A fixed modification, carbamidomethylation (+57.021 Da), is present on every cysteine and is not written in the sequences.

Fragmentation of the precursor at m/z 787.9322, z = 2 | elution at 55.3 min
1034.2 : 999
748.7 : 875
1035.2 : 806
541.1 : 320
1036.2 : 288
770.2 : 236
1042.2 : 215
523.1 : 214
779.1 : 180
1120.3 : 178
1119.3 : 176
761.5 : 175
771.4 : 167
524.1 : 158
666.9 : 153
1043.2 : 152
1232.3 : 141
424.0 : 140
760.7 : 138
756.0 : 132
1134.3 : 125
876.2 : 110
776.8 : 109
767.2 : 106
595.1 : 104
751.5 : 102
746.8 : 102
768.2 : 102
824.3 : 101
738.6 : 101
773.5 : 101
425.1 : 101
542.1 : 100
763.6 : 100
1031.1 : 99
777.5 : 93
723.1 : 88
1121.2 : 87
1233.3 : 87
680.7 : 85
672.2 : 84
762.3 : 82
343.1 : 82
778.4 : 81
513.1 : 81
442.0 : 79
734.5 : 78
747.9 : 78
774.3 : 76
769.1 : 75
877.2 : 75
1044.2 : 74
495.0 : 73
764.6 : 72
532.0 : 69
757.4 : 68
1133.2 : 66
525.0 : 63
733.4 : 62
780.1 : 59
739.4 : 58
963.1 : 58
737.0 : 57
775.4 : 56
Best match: ELAQVPLTQGIYSR - 0.99
Calculated mass: 1573.8464 Da; Precursor error: +2.2 ppm; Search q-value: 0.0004; Precursor neutral mass: 1573.850 Da; Residues the ladder does not order: E1-L2, A3-Q4, P6-L7, G10-R14
Peak annotations: [(424.0, "b4-18"), (442.0, "b4"), (513.1, "a5"), (523.1, "b5-18"), (541.1, "b5"), (542.1, "b5 iso1"), (595.1, "y5"), (666.9, "y12^2+"), (723.1, "y6"), (733.4, "b7-18"), (824.3, "y7"), (1034.2, "y9"), (1035.2, "y9 iso1")]

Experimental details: The protein sample was treated with trypsin for digestion. Fragmentation | CID. Fragment tolerance: 0.5 m/z.